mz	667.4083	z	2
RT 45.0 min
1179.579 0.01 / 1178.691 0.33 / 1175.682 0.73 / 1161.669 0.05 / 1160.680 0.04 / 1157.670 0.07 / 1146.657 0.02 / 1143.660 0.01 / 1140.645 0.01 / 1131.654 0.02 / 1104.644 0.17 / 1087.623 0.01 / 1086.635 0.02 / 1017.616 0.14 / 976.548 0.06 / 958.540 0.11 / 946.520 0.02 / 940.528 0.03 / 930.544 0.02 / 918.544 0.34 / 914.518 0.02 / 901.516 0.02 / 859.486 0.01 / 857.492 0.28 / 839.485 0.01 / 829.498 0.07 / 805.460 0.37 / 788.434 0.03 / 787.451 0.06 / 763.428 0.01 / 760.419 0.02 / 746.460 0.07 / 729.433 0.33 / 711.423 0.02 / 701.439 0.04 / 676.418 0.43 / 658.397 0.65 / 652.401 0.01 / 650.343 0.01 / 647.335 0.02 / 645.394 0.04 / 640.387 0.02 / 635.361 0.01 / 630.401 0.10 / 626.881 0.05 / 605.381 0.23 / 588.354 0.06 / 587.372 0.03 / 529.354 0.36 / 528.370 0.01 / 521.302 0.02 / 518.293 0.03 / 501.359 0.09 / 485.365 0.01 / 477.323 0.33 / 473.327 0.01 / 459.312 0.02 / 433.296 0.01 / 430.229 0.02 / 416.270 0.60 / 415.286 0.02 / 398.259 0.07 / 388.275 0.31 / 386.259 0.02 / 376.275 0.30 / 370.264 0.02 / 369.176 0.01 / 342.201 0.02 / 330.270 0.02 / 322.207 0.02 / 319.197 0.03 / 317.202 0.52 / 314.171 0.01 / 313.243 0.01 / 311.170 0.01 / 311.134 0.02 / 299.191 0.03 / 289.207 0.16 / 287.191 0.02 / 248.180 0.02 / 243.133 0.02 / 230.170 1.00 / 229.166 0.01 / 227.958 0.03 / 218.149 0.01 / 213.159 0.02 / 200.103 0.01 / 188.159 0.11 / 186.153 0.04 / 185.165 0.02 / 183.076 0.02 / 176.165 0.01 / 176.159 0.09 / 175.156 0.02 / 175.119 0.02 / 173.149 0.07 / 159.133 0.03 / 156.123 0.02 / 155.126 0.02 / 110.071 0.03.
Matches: {"[+229.1629]-SVIEAQTK[+229.1629]": "almost certain, 99%"}
PTMs: a TMT 6/10/11-plex tag on the N-terminus and a TMT 6/10/11-plex tag on K8
Theoretical neutral mass: 1332.8019 Da
Matched intensity: 72%
Backbone bonds with an ion: 7 of 7
From protein: Mushroom body defect, isoform H (mud, Q8IR55)
Fragment matches: internal VI-CO = 185.165, internal AQ = 200.103, internal VI = 213.159, intact tag = 230.170, internal IE = 243.133, a1 = 289.207, internal IEA = 314.171, b1 = 317.202, internal VIE = 342.201, y1 = 376.275, a2 = 388.275, b2-H2O = 398.259, b2 = 416.270, y2-H2O = 459.312, y2 = 477.323, a3 = 501.359, b3 = 529.354, y3-H2O = 587.372, y3-NH3 = 588.354, y3 = 605.381, a4 = 630.401, b4-H2O = 640.387, b4 = 658.397, y4 = 676.418, a5 = 701.439, b5-H2O = 711.423, b5 = 729.433, y5-H2O = 787.451, y5-NH3 = 788.434, y5 = 805.460, a6 = 829.498, b6-H2O = 839.485, b6 = 857.492, y6-NH3 = 901.516, y6 = 918.544, a7 = 930.544, b7-H2O = 940.528, b7 = 958.540, y7 = 1017.616

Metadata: The origin of the sample is Drosophila melanogaster. Experimental condition: material: embryos; time: 18-24 h after egg laying; extract: anti-HA immunoprecipitation; mixed conditions: BRWD3-HA IP and Oregon-R control IP, 3 replicates each. The digestion used trypsin. The instrument in this experiment was Orbitrap Fusion; ions were fragmented by HCD.